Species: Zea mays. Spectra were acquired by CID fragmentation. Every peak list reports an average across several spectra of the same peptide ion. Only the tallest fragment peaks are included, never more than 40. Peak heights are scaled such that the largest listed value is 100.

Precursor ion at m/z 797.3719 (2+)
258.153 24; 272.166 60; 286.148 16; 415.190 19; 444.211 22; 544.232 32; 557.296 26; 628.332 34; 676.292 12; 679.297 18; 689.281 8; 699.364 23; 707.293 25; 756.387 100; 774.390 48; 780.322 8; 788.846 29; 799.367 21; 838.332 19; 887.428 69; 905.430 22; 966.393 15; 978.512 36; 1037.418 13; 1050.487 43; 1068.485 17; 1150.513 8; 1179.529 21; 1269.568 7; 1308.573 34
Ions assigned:
- y2 +PR, 272.166
- y4 +GD, 444.211
- y5 +L, 557.296
- y6 +A, 628.332
- y7 +A, 699.364
- y8 +G, 756.387
- y9 +M, 887.428
- y10 +Y, 1050.487
- y11 +E, 1179.529
- y12 +E, 1308.573
- b2 +WV, 286.148
- b3 +E, 415.190
- b4 +E, 544.232
- b5 +Y, 707.293
- b6 +M, 838.332
- b8 +GA, 966.393
- b9 +A, 1037.418
- b10 +L, 1150.513
- b5-H2O, 689.281
- a2, 258.153
- a5, 679.297
- precursor-NH3++, 788.846
Suggested sequence: WVEEYMGAALGDPR (secure)
PTMs: none
Calculated monoisotopic mass: 1592.7293 Da
Matched intensity: 79%
Bonds covered: 10 of 13
From protein: Pyruvate, phosphate dikinase 2 (PPDK2, Q42368)
Location: 83-96
Protein's organism: Zea mays
Stretches of unproven order: W1-V2, G11-D12, P13-R14